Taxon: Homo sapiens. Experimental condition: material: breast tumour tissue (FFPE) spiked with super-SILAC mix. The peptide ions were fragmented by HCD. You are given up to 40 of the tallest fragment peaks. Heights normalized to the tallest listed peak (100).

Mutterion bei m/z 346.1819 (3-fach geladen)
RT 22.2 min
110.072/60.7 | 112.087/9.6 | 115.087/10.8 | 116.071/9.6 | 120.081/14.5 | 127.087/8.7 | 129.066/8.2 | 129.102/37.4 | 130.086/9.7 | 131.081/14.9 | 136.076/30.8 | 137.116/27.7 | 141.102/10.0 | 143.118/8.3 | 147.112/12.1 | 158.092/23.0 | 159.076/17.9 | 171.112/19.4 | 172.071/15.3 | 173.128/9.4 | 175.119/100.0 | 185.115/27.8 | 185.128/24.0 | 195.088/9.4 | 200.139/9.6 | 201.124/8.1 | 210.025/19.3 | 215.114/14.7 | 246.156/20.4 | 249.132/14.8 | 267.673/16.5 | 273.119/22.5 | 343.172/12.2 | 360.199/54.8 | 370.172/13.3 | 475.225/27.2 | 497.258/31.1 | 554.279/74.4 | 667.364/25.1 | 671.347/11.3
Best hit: PTGNLGHNAR (firm, 99%)
PTMs: none | Bond coverage: 6 of 9 | From protein: 2'-5'-oligoadenylate synthase 3 (OAS3, Q9Y6K5) | Organism: Homo sapiens | Order taken from the database: P1-N4
Labelled peaks: 175.119 -> y1 | 246.156 -> y2 | 360.199 -> y3 | 497.258 -> y4 | 249.132 -> y4^2 | 554.279 -> y5 | 667.364 -> y6 | 370.172 -> b4 | 158.092 -> y1-NH3 | 343.172 -> y3-NH3 | 171.112 -> a2 | 131.081 -> int(TG-CO) | 159.076 -> int(TG) | 172.071 -> int(GN) | 195.088 -> int(GH) | 273.119 -> int(TGN) | 110.072 -> immonium H | 112.087 -> immonium R-NH3